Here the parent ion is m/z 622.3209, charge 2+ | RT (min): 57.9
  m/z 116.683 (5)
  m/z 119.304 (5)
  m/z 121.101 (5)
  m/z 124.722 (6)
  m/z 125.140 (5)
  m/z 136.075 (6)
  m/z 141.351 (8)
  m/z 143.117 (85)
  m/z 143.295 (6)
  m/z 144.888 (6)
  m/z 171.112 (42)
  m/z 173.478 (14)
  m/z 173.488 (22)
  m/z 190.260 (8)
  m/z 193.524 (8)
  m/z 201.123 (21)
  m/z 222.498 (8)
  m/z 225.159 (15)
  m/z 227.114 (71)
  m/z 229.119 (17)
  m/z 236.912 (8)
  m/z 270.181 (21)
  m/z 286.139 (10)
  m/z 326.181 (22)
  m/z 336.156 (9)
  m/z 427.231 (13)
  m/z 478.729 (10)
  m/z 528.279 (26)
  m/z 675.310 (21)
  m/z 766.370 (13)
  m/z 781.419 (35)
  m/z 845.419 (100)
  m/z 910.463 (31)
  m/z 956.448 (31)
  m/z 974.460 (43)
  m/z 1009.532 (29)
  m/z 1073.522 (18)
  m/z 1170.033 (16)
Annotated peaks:
* 845.419 = y8
* 143.117 = a2
* 227.114 = y2
* 974.460 = y9
* 171.112 = b2
* 781.419 = y8-CH4SO
* 956.448 = y9-H2O
* 910.463 = y9-CH4SO
* 1009.532 = y10-CH4SO
* 528.279 = y5
* 326.181 = y3
* 270.181 = b3
* 201.123 = int TV
* 675.310 = y6
* 1073.522 = y10
* 229.119 = int VE
* 427.231 = y4
* 478.729 = y9-H2O++
* 286.139 = int VEG
Possible sequences:
- GIVEGLM[+15.9949]TTVHA	very strong
Mods: oxidation on M7; Chemical formula: C53H90N14O18S; Calculated monoisotopic mass: 1242.6278 Da; Precursor error: -0.5 ppm; Share of listed intensity explained: 79%; Bonds covered: 8 of 11; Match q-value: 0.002; Protein match: Glyceraldehyde-3-phosphate dehydrogenase (GAPDH, P04406); Protein positions: 169-180; Observed mass: 1242.627 Da

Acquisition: Sample origin: Homo sapiens. Enzyme field: none; sample not digested. Mass spectrometer: Orbitrap Fusion.